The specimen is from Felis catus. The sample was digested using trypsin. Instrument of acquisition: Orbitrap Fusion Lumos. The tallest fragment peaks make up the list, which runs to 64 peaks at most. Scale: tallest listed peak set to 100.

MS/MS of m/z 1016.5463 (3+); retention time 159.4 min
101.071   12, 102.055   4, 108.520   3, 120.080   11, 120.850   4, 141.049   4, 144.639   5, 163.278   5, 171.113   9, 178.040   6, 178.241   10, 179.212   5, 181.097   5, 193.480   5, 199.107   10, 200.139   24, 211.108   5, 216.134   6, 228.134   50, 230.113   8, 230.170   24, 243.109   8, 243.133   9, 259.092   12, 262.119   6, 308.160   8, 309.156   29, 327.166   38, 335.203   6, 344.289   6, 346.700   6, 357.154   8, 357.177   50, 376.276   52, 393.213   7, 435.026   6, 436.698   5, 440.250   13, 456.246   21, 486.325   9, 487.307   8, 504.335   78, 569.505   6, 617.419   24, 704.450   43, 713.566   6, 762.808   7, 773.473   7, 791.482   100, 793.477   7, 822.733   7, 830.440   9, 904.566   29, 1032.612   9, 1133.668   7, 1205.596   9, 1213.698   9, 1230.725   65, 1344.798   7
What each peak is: y1 +K[TMT6plex] (376.276), y2 +Q (504.335), y3 +L (617.419), y4 +S (704.450), y5 +S (791.482), y6 +I (904.566), y8 +TQ (1133.668), y9 +P (1230.725), b2 +NL (228.134), b3 +E (357.177), b4 +V (456.246), b7 +LNF (830.440), b10 +FNN (1205.596), y2-H2O (486.325), y2-NH3 (487.307), y5-H2O (773.473), y9-NH3 (1213.698), b2-NH3 (211.108), a2 (200.139), internal PT-CO (171.113), internal PT-H2O (181.097), internal PT (199.107), internal TQ (230.113), internal NQ (243.109), internal LE (243.133), internal EE (259.092), internal NF (262.119), internal PTQ-H2O (309.156), internal PTQ (327.166), internal NNQ (357.154), internal LPTQ (440.250), imm(Q) (101.071), imm(E) (102.055), imm(F) (120.080), tag ion (230.170)
Ranking:
#1 NLEVLNFFNNQIEELPTQISSLQK[TMT6plex], probability 0.99
PTMs: a TMT 6/10/11-plex tag on K24 | Explained intensity: 85% | Protein's organism: Felis catus | Precursor neutral mass: 3046.617 Da